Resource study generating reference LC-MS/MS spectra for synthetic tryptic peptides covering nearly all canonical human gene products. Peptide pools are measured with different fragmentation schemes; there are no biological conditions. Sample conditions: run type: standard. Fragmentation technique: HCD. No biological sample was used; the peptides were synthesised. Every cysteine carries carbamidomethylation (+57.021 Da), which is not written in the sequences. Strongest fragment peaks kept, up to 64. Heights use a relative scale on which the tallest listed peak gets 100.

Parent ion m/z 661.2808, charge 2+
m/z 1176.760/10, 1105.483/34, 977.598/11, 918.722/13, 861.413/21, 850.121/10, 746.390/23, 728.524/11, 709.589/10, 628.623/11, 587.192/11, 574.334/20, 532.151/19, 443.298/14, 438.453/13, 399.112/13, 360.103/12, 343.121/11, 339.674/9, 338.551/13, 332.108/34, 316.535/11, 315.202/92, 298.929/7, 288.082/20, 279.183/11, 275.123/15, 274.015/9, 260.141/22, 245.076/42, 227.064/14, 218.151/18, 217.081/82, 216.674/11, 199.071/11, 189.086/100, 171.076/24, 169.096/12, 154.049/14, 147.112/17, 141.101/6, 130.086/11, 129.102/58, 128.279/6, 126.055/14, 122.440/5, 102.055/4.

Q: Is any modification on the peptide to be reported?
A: Modifications to report: none.

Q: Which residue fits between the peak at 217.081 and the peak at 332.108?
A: The match is aspartate (D): gap 115.027, residue mass 115.027.

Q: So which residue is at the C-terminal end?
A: Lysine (K)

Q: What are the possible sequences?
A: SEDEDGDMKPAK [near certain]

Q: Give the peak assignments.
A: immonium E 102.055; y1-H2O 129.102; y1-NH3 130.086; internal PA-CO 141.101; y1 147.112; internal PA 169.096; a2 189.086; b2-H2O 199.071; b2 217.081; y2 218.151; internal ED-H2O 227.064; internal ED 245.076; internal MK 260.141; internal DGD 288.082; y3 315.202; b3 332.108; internal DED 360.103; y4 443.298; y5 574.334; y7 746.390; y8 861.413; y10 1105.483

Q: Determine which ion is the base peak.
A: At m/z 189.086 the ion is a2, which denotes the first 2 residues (SE), charge 1+, minus CO.

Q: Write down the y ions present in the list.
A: y1, y2, y3, y4, y5, y7, y8 and y10.